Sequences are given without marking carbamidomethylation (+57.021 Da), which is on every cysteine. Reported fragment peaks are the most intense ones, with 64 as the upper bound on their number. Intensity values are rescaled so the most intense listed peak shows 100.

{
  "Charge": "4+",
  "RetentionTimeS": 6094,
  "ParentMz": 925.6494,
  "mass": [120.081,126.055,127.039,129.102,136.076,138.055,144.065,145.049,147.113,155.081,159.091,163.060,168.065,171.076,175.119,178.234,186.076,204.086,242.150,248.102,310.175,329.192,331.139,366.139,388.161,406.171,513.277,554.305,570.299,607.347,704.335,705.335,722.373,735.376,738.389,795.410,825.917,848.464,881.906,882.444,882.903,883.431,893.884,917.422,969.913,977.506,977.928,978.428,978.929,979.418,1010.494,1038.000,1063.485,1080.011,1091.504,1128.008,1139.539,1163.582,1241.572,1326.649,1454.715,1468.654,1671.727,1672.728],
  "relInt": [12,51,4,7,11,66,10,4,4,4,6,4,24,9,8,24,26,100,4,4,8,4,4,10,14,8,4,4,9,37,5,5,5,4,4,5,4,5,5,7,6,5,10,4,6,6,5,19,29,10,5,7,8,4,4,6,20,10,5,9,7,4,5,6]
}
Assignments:
y1: 147.113
y2: 310.175
y5: 607.347
y6: 722.373
b11: 1468.654
y1-H2O: 129.102
oxonium HexNAc fragment: 138.055
oxonium HexNAc fragment: 144.065
oxonium HexNAc-2H2O: 168.065
oxonium HexNAc-H2O: 186.076
oxonium HexNAc: 204.086
oxonium HexHexNAc: 366.139
Y0++: 1038.000
Y1++: 1139.539
F immonium: 120.081
Y immonium: 136.076
W immonium: 159.091
Candidates, best first:
- YFWYHNDTLLDPSLYK plus an N-glycan near 1623 Da; its composition is open, taking the precursor as the M+2 isotope peak (0.90)

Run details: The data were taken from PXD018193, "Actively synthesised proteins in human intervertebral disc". This sample is of Homo sapiens origin. Experimental condition: material: annulus fibrosus; treatment: ex vivo explant culture with heavy arginine and lysine in hypoxia (1% oxygen); time: 7 days; medium: arginine- and lysine-free alpha-MEM with 10% dialysed FBS, Arg6 and Lys4. The digestion used trypsin. Which instrument and fragmentation? Orbitrap Fusion Lumos and HCD.